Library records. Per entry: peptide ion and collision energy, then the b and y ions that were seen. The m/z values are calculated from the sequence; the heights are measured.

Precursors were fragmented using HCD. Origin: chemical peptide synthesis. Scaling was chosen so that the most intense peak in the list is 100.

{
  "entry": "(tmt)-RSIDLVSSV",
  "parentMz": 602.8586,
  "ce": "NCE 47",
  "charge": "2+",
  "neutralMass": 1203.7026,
  "m_z": [118.086,205.118,351.211,386.271,407.753,457.287,473.303,586.387,701.414,814.498],
  "height": [6,8,100,3,7,3,2,2,25,4],
  "assignment": ["y1","y2","b4(2+)","b1","b5(2+)","b6(2+)","b2","b3","b4","b5"]
}

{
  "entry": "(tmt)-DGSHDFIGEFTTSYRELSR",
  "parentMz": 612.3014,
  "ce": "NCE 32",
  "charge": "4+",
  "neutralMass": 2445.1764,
  "m_z": [175.119,313.658,345.197,371.172,375.235,444.706,489.251,501.248,529.759,556.788,594.280,626.310,630.323,694.844,701.336,723.355,741.336,779.897,853.431,888.405,910.944],
  "height": [3,16,2,100,2,50,10,9,4,3,5,3,14,9,2,84,5,29,21,2,11],
  "assignment": ["y1","b4(2+)","b1","b5(2+)","y3","b6(2+)","b3","b7(2+)","b8(2+)","y9(2+)","b9(2+)","b4","y10(2+)","y11(2+)","y18(3+)","y12(2+)","b5","y13(2+)","y14(2+)","b6","y15(2+)"]
}

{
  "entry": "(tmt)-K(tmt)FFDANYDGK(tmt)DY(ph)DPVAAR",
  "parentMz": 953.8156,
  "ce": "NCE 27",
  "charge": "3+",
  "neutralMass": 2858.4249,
  "m_z": [175.119,246.156,317.193,498.800,513.314,587.428,591.340,628.341,672.871,700.842,730.385,734.497,758.356,839.887,871.371,896.909,932.427,937.524,986.398,989.941,995.038,996.592,1116.553,1137.009,1174.066,1272.127,1307.645,1343.164,1343.656,1400.677,1459.762],
  "height": [11,4,12,4,100,3,2,1,1,59,7,1,4,3,7,1,31,4,2,1,15,19,1,1,58,6,3,3,4,2,13],
  "assignment": ["y1","y2","y3","b4(2+)","y5","b1","b6(2+)","y6","b7(2+)","y10(2+)","b8(2+)","b2","y11(2+)","y12(2+)","y7","y13(2+)","y14(2+)","b10(2+)","y8","y15(2+)","b11(2+)","b4","b12(2+)","y17(2+)","b13(2+)","b15(2+)","b16(2+)","b17(2+)","y9","y10","b8"]
}

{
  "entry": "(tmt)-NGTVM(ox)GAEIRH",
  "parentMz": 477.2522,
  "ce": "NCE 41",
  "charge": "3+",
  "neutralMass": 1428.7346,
  "m_z": [156.077,312.178,313.174,341.685,344.213,401.235,415.203,425.262,502.282,554.305,601.351,625.342,682.363,748.386,805.408,829.398],
  "height": [26,7,2,1,10,28,1,25,100,18,51,9,34,2,2,2],
  "assignment": ["y1","y2","y5(2+)","y6(2+)","b1","b2","y7(2+)","y3","b3","y4","b4","y5","y6","b5","b6","y7"]
}

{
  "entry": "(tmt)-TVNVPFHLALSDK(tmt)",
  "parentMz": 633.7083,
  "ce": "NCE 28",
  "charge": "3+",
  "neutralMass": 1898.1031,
  "m_z": [376.276,491.303,506.803,512.792,544.329,569.335,578.335,580.337,604.853,628.864,643.398,661.395,691.419,704.911,762.456,875.540,887.519],
  "height": [15,13,18,100,4,71,44,1,81,8,17,28,31,6,44,15,17],
  "assignment": ["y1","y2","y7(2+)","b7(2+)","b3","b8(2+)","y3","y8(2+)","b9(2+)","y9(2+)","b4","b10(2+)","y4","b11(2+)","y5","y6","b6"]
}

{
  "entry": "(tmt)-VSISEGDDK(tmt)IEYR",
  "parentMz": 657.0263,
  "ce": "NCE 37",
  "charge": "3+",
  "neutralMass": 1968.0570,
  "m_z": [175.119,329.239,338.182,416.271,467.225,469.287,526.801,529.355,580.309,584.314,612.825,616.387,677.346,695.385,720.862,745.429,751.927,777.404,802.451,816.448,820.920,897.980,917.478,937.567,1032.505,1052.594,1167.621,1224.642,1353.685,1440.717,1640.833],
  "height": [42,34,100,27,6,59,54,20,4,3,26,15,5,36,14,15,20,9,15,52,39,27,26,6,26,3,1,5,2,9,5],
  "assignment": ["y1","b1","y2","b2","y3","y5(2+)","y6(2+)","b3","y4","y7(2+)","y8(2+)","b4","y9(2+)","b9(2+)","y10(2+)","b5","b10(2+)","y11(2+)","b6","b11(2+)","y12(2+)","b12(2+)","b7","y5","b8","y6","y7","y8","y9","y10","y12"]
}

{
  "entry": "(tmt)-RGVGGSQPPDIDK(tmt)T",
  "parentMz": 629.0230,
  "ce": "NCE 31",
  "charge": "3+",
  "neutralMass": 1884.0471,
  "m_z": [372.222,436.251,459.261,477.323,484.777,507.787,590.817,592.350,704.873,705.434,820.461,871.495,917.514,1014.567],
  "height": [3,57,8,14,22,100,27,8,5,8,3,19,11,5],
  "assignment": ["b6(2+)","b7(2+)","y6(2+)","y2","b8(2+)","y7(2+)","b10(2+)","y3","b12(2+)","y4","y5","b7","y6","y7"]
}